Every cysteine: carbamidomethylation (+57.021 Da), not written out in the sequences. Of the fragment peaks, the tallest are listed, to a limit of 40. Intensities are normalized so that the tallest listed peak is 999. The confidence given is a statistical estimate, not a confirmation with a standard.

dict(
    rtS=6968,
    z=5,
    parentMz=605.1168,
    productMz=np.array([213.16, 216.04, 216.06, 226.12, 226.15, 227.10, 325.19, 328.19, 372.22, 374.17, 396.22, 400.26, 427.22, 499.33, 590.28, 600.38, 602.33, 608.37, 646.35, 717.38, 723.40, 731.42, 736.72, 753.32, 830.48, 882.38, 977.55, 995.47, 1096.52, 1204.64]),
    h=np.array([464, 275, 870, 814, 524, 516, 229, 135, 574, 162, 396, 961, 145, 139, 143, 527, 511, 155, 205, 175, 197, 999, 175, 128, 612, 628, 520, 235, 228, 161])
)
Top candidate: YPLTDYELTPQVAIVDPEFVMTVPKR (prob. 90%)
Modifications: none | Formula: C140H217N31O41S | Theoretical neutral mass: 3020.5569 Da | Precursor error: -3.1 ppm | Intensity explained: 77% | Neutral mass: 3020.548 Da | Order taken from the database: Y1-D5, Y6-E7, P10-D16, P17-E18, P24-R26
Peak identities: [(213.16, "IV internal"), (226.12, "PQ internal"), (226.15, "PK internal"), (227.10, "PE internal"), (325.19, "PQV internal"), (328.19, "IVD internal"), (374.17, "PEF internal"), (396.22, "PQVA internal"), (400.26, "y3"), (427.22, "PLTD internal"), (499.33, "y4"), (590.28, "b5"), (600.38, "y5"), (602.33, "y10 2+"), (608.37, "PQVAIV internal"), (731.42, "y6"), (830.48, "y7"), (882.38, "b7"), (977.55, "y8"), (995.47, "b8"), (1096.52, "b9")]

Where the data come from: Material from Streptococcus mutans serotype C was analysed. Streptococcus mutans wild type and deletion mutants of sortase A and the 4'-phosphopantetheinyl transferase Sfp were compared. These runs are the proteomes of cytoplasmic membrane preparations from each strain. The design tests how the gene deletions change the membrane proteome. Sample conditions: material: cytoplasmic membrane; medium: Terleckyj defined medium; genotype: srtA deletion. The proteins underwent trypsin digestion. The mass spectrometer was Q Exactive HF.